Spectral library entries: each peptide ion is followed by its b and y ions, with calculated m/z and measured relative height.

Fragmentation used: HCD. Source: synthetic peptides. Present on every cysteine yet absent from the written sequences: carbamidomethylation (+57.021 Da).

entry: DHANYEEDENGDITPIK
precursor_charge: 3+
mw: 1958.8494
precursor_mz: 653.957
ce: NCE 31
masses: [127.05, 147.11, 179.13, 253.09, 260.20, 324.13, 357.25, 429.24, 430.16, 438.17, 493.76, 551.27, 571.38, 601.24, 609.22, 615.80, 680.32, 686.41, 695.24, 730.28, 743.43, 857.47, 859.32, 907.38, 974.35, 986.52, 1103.39, 1217.43]
heights: [8, 100, 1, 5, 54, 8, 26, 4, 1, 7, 1, 3, 4, 22, 6, 4, 2, 6, 1, 8, 14, 7, 2, 2, 9, 1, 3, 1]
annotation: ["b2 2+", "y1", "y3 2+", "b2", "y2", "b3", "y3", "y8 2+", "b7 2+", "b4", "y9 2+", "y10 2+", "y5", "b5", "b10 2+", "y11 2+", "y12 2+", "y6", "b12 2+", "b6", "y7", "y8", "b7", "b16 2+", "b8", "y9", "b9", "b10"]

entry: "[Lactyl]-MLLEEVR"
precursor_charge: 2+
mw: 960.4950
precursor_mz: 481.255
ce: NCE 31
masses: [175.12, 204.07, 274.19, 317.15, 323.18, 403.23, 430.24, 532.27, 645.36, 758.44]
heights: [31, 19, 28, 23, 4, 19, 7, 76, 100, 17]
annotation: ["y1", "b1", "y2", "b2", "y5 2+", "y3", "b3", "y4", "y5", "y6"]

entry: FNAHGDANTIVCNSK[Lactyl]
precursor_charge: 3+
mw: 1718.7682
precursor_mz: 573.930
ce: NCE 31
masses: [110.07, 262.12, 306.17, 321.64, 333.16, 396.70, 414.18, 420.21, 464.70, 470.21, 504.24, 527.24, 580.24, 642.26, 707.81, 713.30, 729.84, 827.34, 928.39, 1041.47, 1140.54]
heights: [6, 6, 10, 1, 1, 1, 4, 15, 6, 5, 1, 3, 1, 14, 100, 10, 1, 20, 26, 2, 1]
annotation: ["y1 2+", "b2", "y2", "b6 2+", "b3", "y6 2+", "b8 2+", "y3", "b9 2+", "b4", "y8 2+", "b5", "y4", "b6", "b13 2+", "b7", "y13 2+", "b8", "b9", "b10", "b11"]

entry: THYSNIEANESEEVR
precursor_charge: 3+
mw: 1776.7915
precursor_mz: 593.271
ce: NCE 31
masses: [175.12, 239.11, 274.19, 302.13, 358.67, 402.18, 403.23, 423.19, 431.70, 458.71, 467.22, 489.21, 515.73, 532.27, 580.25, 603.25, 619.30, 645.30, 716.34, 748.35, 752.81, 770.35, 845.38, 862.39, 916.42, 933.43, 1030.46, 1062.47, 1159.50, 1175.55, 1504.62]
heights: [36, 37, 36, 4, 8, 26, 27, 10, 3, 2, 2, 8, 2, 36, 4, 71, 100, 1, 68, 37, 1, 1, 43, 46, 43, 53, 5, 8, 1, 1, 1]
annotation: ["y1", "b2", "y2", "b5 2+", "b6 2+", "b3", "y3", "b7 2+", "y7 2+", "b8 2+", "y8 2+", "b4", "b9 2+", "y4", "b10 2+", "b5", "y5", "y11 2+", "b6", "y6", "b13 2+", "y13 2+", "b7", "y7", "b8", "y8", "b9", "y9", "b10", "y10", "b13"]